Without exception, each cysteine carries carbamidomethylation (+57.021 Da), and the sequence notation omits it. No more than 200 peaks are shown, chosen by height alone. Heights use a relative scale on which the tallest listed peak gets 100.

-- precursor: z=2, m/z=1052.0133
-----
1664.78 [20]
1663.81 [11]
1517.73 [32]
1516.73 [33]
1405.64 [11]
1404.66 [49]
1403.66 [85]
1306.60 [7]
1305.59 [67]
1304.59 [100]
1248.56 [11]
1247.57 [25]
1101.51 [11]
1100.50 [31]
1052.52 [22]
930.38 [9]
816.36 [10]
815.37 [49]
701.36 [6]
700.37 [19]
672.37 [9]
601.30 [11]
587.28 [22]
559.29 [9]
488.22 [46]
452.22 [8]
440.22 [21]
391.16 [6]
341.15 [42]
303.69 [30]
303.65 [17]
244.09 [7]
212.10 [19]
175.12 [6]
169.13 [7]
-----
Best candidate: VPNEFIVGFGLDYAENYR (prob. 99%)
Mods: none
Precursor mass error: +0.5 ppm
Cleavages seen: 9 of 17
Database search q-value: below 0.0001
Protein's organism: Streptococcus mutans
Measured neutral mass: 2102.012 Da
Order not fixed by the main ion series: V1-E4, G10-D12, Y13-E15, N16-Y17
Fragment matches: y1 (175.12) | y3 (452.22) | y6 (815.37) | y9 (1100.50) | y10 (1247.57) | y11 (1304.59) | y12 (1403.66) | y13 (1516.73) | y14 (1663.81) | b4 (440.22) | b5 (587.28) | b6 (700.37) | a2 (169.13) | a5 (559.29) | a6 (672.37) | internal-PN (212.10) | internal-NE (244.09) | internal-PNE (341.15) | internal-NEF (391.16) | internal-PNEF (488.22) | y9 iso1 (1101.51) | y11 iso1 (1305.59) | y11 iso2 (1306.60) | y12 iso1 (1404.66) | y13 iso1 (1517.73)

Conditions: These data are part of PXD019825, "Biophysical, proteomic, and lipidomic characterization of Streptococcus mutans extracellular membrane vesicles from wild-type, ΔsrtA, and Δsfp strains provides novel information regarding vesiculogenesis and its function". Organism: Streptococcus mutans serotype C. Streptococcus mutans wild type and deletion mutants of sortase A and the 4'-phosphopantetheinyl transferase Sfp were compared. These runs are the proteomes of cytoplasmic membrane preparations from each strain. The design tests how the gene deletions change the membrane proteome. Experimental condition: material: cytoplasmic membrane; medium: Terleckyj defined medium; genotype: wild type. Proteolysis: trypsin. Acquisition instrument: Q Exactive HF.